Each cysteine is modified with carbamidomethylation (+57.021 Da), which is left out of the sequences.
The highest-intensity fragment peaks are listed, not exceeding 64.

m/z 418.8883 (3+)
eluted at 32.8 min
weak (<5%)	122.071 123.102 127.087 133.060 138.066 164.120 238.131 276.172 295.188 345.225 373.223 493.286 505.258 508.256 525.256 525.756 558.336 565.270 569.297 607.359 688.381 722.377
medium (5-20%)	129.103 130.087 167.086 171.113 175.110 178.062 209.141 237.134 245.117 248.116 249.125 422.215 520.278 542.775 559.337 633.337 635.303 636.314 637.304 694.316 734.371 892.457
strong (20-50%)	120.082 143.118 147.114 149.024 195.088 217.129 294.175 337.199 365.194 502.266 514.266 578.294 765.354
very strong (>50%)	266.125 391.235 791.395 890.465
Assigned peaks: y1 = 147.114; y3 = 391.235; y4 = 520.278; y5 = 635.303; y6 = 734.371; y7 = 791.395; y8 = 890.465; y9 2+ = 514.266; y10 2+ = 542.775; y11 2+ = 578.294; b2 = 171.113; b4 = 365.194; y1-H2O = 129.103; y1-NH3 = 130.087; y2-H2O = 276.172; y3-H2O = 373.223; y4-H2O = 502.266; y9-H2O 2+ = 505.258; a2 = 143.118; a4 = 337.199; internal GH = 195.088; internal HV-CO = 209.141; internal HV = 237.134; internal AGH = 266.125; imm F = 120.082
ID: VAGHVGVDEPFK, probability 99%
Molecular formula: C57H87N15O17 | Calculated mass: 1253.6404 Da | Explained intensity: 70% | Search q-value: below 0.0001 | Taxon: Brucella abortus | Neutral mass: 1253.643 Da

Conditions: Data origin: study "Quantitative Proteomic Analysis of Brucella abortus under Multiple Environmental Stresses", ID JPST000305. Organism(s): Brucella abortus. Proteolysis was carried out with trypsin. Instrument of acquisition: Q Exactive.